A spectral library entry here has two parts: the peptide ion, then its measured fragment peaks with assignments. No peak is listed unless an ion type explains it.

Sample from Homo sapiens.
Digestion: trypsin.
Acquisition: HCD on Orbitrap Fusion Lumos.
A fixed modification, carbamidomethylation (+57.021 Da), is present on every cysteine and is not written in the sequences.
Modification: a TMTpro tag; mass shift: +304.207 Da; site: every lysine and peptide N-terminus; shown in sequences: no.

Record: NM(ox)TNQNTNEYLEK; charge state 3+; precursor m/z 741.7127
580.3627[100] y2, 693.4470[66] y3,
451.3200[63] y1, 856.5102[38] y4,
781.3833[33] b4, 909.4424[27] b5,
667.3408[20] b3, 566.2933[18] b2,
1023.4856[18] b6, 136.0755[17] imm(Y),
419.2575[16] b1, 562.3521[15] y2-H2O,
216.0974[14] int TN, 845.4436[11] b5-CH4SO,
717.3848[10] b4-CH4SO, 244.0923[10] int NE,
985.5519[10] y5, 1099.5951[9] y6,
305.2141[9] cleaved tag, 959.4871[9] b6-CH4SO,
345.1401[8] int TNE, 1124.5343[8] b7
Match probability: 99%

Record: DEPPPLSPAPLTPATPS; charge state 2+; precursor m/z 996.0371
203.1025[100] y2, 270.1448[74] int TPA,
1040.5570[70] b7, 549.2842[68] b2,
1209.6484[66] b9+i, 312.1917[55] int PLT,
1208.6458[51] b9, 953.5271[48] b6,
1022.5463[44] b7-H2O, 169.0971[43] int PA,
646.3369[43] b3, 472.2401[42] y5,
420.2418[38] b1, 304.1502[31] y3,
211.1440[24] int PL, 294.1811[21] int PLT-H2O,
183.1490[21] int PL-CO, 141.1024[20] int PA-CO,
454.2294[19] y5-H2O, 286.1396[17] y3-H2O,
480.2816[17] int PAPLT, 492.2815[17] int PPPLS,
563.3184[15] int PPLSPA, 353.1816[13] int SPAP,
405.2495[13] int PPPL, 371.1928[13] int TPAT,
581.3285[13] int PLTPAT, 743.3901[12] b4,
1013.5663[12] a7+i, 925.5306[11] a6,
1012.5629[11] a7
Match probability: 99%

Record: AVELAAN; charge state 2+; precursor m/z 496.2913
604.3627[100] b3, 717.4466[52] b4,
788.4837[22] b5, 475.3205[19] b2,
376.2520[15] b1, 204.0979[14] y2,
187.0713[13] y2-NH3, 689.4521[5] a4,
576.3681[5] a3, 859.5202[3] b6,
760.4885[2] a5, 348.2570[2] a1,
447.3257[2] a2, 115.0868[2] int AA-CO,
305.2146[1] cleaved tag, 143.0816[1] int AA,
699.4362[1] b4-H2O, 185.1285[1] int LA
Match probability: 99%